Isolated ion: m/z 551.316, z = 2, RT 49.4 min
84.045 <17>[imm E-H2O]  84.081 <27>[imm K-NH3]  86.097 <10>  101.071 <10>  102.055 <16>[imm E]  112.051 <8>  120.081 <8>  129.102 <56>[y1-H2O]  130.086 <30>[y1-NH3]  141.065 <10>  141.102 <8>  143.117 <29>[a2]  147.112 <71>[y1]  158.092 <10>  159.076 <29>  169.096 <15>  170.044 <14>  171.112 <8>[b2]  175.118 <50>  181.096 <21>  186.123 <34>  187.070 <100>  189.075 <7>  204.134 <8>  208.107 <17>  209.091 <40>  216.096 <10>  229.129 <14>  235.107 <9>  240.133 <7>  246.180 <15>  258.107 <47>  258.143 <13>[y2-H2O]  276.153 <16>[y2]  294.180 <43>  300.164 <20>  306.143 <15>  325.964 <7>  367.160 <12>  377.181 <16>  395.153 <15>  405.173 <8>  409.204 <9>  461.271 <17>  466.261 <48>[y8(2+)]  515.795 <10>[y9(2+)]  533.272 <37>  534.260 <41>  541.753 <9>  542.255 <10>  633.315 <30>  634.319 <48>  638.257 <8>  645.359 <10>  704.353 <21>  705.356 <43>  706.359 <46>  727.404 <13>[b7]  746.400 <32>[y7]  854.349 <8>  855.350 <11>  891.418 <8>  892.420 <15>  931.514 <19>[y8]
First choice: AVK[Carbamidomethyl]TGNVVEK (0.75)

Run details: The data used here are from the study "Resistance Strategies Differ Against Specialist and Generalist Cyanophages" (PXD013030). Sample conditions: organism: Synechococcus; treatment: cyanophage infection. The digest was prepared with trypsin. Note that the data were acquired on Q Exactive with HCD fragmentation.